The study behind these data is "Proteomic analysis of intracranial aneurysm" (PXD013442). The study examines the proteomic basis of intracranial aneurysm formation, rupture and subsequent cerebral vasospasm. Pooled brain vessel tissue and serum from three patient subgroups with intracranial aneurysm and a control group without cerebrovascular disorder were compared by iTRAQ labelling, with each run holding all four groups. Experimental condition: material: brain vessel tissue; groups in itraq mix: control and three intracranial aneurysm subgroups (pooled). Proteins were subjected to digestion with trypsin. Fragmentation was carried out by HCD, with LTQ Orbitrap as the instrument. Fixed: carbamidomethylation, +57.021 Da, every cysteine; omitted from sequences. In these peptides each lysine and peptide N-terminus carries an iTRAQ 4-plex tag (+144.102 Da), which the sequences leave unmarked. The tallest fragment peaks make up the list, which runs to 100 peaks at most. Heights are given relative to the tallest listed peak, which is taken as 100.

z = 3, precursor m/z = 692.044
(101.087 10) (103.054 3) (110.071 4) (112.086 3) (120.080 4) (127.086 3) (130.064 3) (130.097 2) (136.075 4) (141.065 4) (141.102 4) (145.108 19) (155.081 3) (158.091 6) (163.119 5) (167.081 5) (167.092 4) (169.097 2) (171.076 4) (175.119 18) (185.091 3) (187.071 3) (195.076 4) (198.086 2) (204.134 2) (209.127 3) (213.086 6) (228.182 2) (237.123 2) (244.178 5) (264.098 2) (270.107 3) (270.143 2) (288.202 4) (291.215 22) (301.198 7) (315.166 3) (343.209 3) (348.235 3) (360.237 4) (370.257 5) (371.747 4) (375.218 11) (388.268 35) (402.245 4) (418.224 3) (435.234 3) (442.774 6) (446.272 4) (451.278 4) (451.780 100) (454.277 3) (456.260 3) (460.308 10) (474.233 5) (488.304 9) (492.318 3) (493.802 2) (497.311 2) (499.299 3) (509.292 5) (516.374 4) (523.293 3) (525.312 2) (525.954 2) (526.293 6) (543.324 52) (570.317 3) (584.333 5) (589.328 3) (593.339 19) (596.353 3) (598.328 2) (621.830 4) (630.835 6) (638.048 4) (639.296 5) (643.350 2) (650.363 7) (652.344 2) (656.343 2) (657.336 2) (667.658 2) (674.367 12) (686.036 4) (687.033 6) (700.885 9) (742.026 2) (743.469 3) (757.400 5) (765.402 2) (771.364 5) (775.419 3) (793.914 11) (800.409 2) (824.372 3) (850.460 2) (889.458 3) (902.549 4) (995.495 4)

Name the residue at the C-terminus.
It is arginine (R).

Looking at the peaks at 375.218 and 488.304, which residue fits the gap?
They sit 113.086 apart, and that matches leucine or isoleucine (L/I) (residue mass 113.084).

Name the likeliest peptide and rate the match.
#1 VMLGETNPADSKPGTIR (prob. 99%)

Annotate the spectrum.
451.780 y7++; 543.324 y5; 145.108 whole tag; 593.339 y10++; 175.119 y1; 674.367 b5; 375.218 b2; 793.914 y14++; 460.308 a3; 488.304 b3; 700.885 y12++; 650.363 y11++; 526.293 y5-NH3; 442.774 y7-H2O++; 158.091 y1-NH3; 584.333 y10-H2O++; 757.400 b6-H2O; 244.178 b1; 370.257 KP internal; 509.292 y8++; 686.036 prec-H2O+++; 446.272 y4; 141.102 PA-CO internal; 360.237 SK internal; 288.202 y2; 902.549 y7; 187.071 GE internal; 889.458 b7; 112.086 imm. R-NH3; 775.419 b6; 155.081 PG internal; 127.086 PG-CO internal; 850.460 y15++; 169.097 PA internal; 643.350 PADSK internal; 525.312 y5-H2O; 765.402 y13++

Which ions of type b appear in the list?
b1, b2, b3, b5, b6 and b7.